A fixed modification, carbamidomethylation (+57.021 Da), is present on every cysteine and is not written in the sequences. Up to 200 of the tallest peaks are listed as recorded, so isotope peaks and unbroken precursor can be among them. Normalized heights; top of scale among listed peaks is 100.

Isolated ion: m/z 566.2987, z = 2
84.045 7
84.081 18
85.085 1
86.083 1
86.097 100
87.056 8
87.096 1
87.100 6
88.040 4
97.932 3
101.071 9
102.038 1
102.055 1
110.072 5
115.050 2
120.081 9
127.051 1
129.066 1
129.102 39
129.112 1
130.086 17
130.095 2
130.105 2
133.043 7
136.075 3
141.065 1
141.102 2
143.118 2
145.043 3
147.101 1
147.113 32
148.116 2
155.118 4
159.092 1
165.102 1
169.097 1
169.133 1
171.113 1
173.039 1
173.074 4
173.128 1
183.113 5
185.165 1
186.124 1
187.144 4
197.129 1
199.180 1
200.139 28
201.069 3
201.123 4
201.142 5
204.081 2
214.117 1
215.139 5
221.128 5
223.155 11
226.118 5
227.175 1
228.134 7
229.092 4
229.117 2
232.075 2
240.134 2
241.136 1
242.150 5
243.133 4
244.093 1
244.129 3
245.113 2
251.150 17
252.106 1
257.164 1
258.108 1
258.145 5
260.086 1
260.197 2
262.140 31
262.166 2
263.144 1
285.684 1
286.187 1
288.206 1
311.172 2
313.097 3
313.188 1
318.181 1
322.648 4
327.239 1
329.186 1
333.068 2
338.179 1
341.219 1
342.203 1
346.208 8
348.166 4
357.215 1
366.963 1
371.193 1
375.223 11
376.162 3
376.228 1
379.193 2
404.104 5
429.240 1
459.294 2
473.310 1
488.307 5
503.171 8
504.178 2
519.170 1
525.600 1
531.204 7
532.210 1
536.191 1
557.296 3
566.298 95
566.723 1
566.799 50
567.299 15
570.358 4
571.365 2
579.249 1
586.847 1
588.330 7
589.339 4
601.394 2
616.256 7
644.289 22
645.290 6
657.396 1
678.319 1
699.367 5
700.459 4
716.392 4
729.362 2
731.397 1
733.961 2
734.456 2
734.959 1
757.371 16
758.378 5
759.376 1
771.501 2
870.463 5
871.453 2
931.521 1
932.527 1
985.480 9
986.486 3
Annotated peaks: y1 = 147.113, y3 = 375.223, y4 = 488.307, b2 = 258.145, b6 = 644.289, b6^2 = 322.648, b7 = 757.371, b7^2 = 379.193, b9 = 985.480, y1-18 = 129.102, y1-17 = 130.086, y3-18 = 357.215, b2-18 = 240.134, parent-18^2 = 557.296, parent^2 = 566.298, int(AEG) = 258.108, int(LVE) = 342.203, int(AEGL) = 371.193, E-18 immonium = 84.045, K-17 immonium = 84.081, L/I immonium = 86.097, E immonium = 102.055, K-17 immonium isotope = 85.085, L/I immonium isotope = 87.100, y1 isotope = 148.116, y3 isotope = 376.228, parent^2 isotope = 566.799, parent^2 2nd isotope = 567.299, b6 isotope = 645.290, b7 isotope = 758.378, b7 2nd isotope = 759.376, b9 isotope = 986.486
Top hit: KEEAEGLVEK (75%)
Precursor neutral mass: 1130.583 Da

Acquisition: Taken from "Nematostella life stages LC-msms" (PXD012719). The analysed material came from Nematostella vectensis. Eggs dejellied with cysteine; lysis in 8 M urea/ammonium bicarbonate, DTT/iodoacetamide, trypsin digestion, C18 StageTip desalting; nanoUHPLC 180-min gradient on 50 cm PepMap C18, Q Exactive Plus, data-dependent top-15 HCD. Protein digestion was performed with trypsin. Peptides were fragmented with HCD.